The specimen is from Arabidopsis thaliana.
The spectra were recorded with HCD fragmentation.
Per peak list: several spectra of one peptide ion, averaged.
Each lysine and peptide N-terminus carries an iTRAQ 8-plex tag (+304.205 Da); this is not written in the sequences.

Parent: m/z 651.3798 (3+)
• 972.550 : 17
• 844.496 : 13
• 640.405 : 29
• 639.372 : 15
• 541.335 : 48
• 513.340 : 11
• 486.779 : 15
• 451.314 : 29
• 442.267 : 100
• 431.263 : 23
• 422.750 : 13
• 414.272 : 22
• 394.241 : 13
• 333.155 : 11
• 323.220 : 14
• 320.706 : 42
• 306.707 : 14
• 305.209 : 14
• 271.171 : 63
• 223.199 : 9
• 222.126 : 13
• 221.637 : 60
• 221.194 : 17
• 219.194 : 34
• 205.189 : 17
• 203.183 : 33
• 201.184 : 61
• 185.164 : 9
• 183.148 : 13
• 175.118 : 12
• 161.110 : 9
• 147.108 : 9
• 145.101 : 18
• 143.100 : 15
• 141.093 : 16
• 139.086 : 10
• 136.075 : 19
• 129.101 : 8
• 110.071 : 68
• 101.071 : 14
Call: HVVFGQVIEGMK, 99%
Chemical formula: C75[13C]14H146N22[15N]2O22S; Matched intensity: 61%; Bonds covered: 8 of 11; Stretches of unproven order: V7-E9, G10-M11
Assignments: 451.314 -> y1 +K, 639.372 -> y3 +GM, 442.267 -> b1 +H, 221.637 -> b1^2+, 541.335 -> b2 +V, 271.171 -> b2^2+, 640.405 -> b3 +V, 320.706 -> b3^2+, 394.241 -> b4^2+ +F, 844.496 -> b5 +G, 422.750 -> b5^2+, 972.550 -> b6 +Q, 486.779 -> b6^2+, 414.272 -> a1, 513.340 -> a2, 333.155 -> int(FGQ), 101.071 -> imm. Q, 110.071 -> imm. H, 305.209 -> intact tag